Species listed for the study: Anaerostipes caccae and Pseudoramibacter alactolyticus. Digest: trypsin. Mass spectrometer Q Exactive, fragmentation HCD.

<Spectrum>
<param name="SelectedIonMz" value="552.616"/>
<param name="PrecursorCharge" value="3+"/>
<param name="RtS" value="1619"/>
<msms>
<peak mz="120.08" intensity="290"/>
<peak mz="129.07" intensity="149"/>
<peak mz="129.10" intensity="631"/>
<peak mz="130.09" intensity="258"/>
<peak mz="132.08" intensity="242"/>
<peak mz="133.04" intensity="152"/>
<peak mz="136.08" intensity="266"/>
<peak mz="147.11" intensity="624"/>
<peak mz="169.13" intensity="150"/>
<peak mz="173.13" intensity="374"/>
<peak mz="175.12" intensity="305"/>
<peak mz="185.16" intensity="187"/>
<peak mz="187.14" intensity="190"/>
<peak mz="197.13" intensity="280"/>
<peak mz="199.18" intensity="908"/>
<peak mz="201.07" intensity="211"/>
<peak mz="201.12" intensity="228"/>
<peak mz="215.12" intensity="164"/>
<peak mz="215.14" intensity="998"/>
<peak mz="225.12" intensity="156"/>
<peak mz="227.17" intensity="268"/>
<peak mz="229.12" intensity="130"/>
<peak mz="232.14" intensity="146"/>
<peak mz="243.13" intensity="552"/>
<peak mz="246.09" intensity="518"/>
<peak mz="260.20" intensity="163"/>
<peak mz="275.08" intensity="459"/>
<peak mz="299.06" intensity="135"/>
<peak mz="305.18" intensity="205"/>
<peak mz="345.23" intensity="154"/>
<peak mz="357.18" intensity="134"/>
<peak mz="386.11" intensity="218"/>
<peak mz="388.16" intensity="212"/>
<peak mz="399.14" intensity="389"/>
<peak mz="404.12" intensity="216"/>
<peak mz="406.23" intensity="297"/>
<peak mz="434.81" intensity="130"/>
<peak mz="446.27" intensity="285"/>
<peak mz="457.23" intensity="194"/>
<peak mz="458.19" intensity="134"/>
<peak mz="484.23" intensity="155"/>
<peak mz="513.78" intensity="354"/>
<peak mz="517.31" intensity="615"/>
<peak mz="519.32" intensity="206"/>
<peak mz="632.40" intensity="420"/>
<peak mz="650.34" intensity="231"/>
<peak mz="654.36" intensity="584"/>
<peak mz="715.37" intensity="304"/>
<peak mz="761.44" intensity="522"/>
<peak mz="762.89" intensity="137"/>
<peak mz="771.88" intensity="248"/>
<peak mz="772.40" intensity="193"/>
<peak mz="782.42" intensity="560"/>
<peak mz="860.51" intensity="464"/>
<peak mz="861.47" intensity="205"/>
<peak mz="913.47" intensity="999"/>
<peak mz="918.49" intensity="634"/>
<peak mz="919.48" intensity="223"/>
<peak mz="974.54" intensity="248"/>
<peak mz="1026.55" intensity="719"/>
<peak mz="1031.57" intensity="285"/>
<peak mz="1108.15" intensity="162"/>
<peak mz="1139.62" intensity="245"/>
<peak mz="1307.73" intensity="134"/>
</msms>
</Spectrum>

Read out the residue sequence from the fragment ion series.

Converting the precursor at m/z 552.616 (3+) to neutral mass gives 1654.826 Da.

y series (read from the C-terminus; start 19.018, water plus a proton):
y1 175.12: +156.10 = R
y2 232.14: +57.02 = G
y3 345.23: +113.09 = L/I
y4 446.27: +101.04 = T
y5 517.31: +71.04 = A
y6 654.36: +137.05 = H
y7 782.42: +128.06 = Q
y8 913.47: +131.05 = M
y9 1026.55: +113.08 = L/I
y10 1139.62: +113.07 = L/I
Intact peptide (MH+) less the final y ion: 516.21 = a gap of unknown composition

b ions: N-terminus first, starting mass one proton (1.007):
b2 243.13: +242.12 = a gap that fits E + L/I, or K + N (order open)
b3 357.18: +114.05 = N

The complement of y 1139.62 lies 160.04 from b 357.18: C(+57.02)

Together the steps give [242.12]NC[Carbamidomethyl]LLMQHATLGR, with each open stretch written as its mass. L = Leu or Ile.

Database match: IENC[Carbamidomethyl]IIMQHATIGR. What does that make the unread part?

- IE: calculated 242.127, observed 242.12
Peptide mass: 1654.828 Da (calculated).

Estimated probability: 99%
Peak assignments: Imm-C(cam) 133.04; y1 175.12; a2 215.14; b2-H2O 225.12; y2 232.14; b2 243.13; y3 345.23; b3 357.18; internal-ENC[Carbamidomethyl]-H2O 386.11; internal-NC[Carbamidomethyl]I 388.16; internal-ENC[Carbamidomethyl] 404.12; y4 446.27; y8++ 457.23; y9++ 513.78; y5 517.31; y11++ 650.34; y6 654.36; y13++ 771.88; y7 782.42; y8 913.47; y9 1026.55; y10 1139.62